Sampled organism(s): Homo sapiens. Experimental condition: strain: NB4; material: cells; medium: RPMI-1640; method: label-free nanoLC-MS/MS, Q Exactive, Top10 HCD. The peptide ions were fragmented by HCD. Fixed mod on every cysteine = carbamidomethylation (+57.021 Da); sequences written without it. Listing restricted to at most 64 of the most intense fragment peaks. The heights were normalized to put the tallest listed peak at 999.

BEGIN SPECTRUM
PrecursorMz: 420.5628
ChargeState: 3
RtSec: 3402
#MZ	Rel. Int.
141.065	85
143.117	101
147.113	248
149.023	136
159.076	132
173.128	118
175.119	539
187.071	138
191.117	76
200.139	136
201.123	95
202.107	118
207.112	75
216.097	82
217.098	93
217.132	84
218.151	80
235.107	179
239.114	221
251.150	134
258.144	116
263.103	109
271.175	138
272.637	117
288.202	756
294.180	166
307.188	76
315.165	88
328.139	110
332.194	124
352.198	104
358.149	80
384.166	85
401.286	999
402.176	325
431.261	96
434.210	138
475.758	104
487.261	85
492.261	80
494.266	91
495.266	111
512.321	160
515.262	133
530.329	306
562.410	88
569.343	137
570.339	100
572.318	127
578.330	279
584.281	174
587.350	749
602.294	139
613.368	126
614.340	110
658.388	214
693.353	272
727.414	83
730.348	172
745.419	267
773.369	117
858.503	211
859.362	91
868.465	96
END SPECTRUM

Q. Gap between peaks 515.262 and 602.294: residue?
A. The gap is 87.032, which matches serine (S), residue mass 87.032.

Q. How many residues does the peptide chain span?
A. 11 residues in total.

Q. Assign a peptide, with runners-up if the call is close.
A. YTHLSAGELLR (99%)

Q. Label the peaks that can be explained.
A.
| m/z | ion |
|---|---|
| 401.286 | y3 |
| 288.202 | y2 |
| 587.350 | y5 |
| 175.119 | y1 |
| 402.176 | b3 |
| 530.329 | y4 |
| 745.419 | y7 |
| 239.114 | internal TH |
| 658.388 | y6 |
| 858.503 | y8 |
| 584.281 | b5-H2O |
| 730.348 | b7 |
| 294.180 | y5 2+ |
| 512.321 | y4-H2O |
| 602.294 | b5 |
| 271.175 | y2-NH3 |
| 187.071 | internal GE |
| 569.343 | y5-H2O |
| 251.150 | internal HL |
| 515.262 | b4 |
| 159.076 | internal SA |
| 173.128 | internal LS-CO |
| 352.198 | internal THL |
| 201.123 | internal LS |
| 384.166 | b3-H2O |
| 141.065 | internal SA-H2O |
| 727.414 | y7-H2O |
| 216.097 | internal SAG |

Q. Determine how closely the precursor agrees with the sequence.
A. Calc. m/z 420.5629, error -0.3 ppm.